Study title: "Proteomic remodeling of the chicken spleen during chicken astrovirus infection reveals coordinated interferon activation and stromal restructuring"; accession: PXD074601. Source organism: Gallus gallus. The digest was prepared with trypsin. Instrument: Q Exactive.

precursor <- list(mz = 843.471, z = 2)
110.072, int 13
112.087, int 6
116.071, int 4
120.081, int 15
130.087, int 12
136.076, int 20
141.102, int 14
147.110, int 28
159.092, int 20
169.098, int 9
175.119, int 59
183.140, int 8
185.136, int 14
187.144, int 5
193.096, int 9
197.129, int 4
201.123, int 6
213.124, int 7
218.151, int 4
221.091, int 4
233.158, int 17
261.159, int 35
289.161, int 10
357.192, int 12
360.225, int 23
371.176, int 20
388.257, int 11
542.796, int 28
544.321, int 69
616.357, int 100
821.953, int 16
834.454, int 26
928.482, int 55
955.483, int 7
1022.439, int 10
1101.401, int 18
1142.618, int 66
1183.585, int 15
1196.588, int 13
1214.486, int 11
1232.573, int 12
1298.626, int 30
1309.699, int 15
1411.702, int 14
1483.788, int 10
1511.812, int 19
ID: LFVLERPTADANLAR [90%]
Mods: none | Chemical formula: C75H124N22O22 | Calculated mass: 1684.9261 Da | Matched intensity: 42% | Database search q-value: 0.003 | Protein's organism: Gallus gallus | Order taken from the database: L1-F2, L4-E5, P7-D10, A11-A14
Identified fragments: 112.09 Imm-R-NH3, 120.08 Imm-F, 175.12 y1, 261.16 b2, 360.23 b3, 542.80 y10++, 544.32 y5, 928.48 y9, 1142.62 b10, 1309.70 b12-H2O, 1511.81 b14
Probable second peptide in the scan: VEVERDNLLDDLQK/2 at m/z 843.44, with 388.26 y3, 955.48 b8, 1298.63 b11, 1411.70 b12